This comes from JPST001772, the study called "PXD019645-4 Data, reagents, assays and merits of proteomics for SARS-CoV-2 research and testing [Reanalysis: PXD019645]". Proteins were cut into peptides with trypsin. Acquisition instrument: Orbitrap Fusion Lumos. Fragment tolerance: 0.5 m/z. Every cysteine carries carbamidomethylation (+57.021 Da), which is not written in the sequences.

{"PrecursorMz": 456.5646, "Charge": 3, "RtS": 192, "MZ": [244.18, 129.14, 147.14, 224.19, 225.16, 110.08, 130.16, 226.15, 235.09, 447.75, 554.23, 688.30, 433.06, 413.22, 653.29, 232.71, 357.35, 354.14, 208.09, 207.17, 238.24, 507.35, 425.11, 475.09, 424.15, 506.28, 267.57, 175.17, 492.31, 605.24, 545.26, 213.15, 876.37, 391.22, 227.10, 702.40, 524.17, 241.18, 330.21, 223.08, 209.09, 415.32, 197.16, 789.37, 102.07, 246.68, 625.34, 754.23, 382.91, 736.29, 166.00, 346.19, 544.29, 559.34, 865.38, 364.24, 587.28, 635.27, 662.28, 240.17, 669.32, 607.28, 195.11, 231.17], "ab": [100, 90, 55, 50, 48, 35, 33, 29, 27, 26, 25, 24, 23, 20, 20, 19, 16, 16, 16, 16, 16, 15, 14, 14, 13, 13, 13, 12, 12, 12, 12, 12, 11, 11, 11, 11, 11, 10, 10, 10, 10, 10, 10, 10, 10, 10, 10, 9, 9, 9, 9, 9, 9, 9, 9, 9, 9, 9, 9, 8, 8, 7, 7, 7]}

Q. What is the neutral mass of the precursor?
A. First m/z − 1.00728, then × 3: 1366.672 Da.

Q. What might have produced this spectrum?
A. KEPHSSDTELPK (prob. 99%)

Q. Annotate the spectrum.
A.
244.18  y2
129.14  y1-H2O
147.14  y1
110.08  imm H
357.35  y3
507.35  y9(2+)
506.28  b9(2+)
492.31  b4
876.37  y8
391.22  b7(2+)
702.40  y6
241.18  b2-NH3
789.37  y7
246.68  b4(2+)
587.28  y5
240.17  b2-H2O

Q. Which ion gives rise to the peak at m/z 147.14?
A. The ion y1 gives the peak at m/z 147.14; it corresponds to the last residue (K), charge 1+.

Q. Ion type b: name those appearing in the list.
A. b4, b7 and b9.

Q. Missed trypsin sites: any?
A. Total missed: 1 (after K1).

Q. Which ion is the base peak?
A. m/z 244.18 is assigned as y2, that is, the last 2 residues (PK), charge 1+.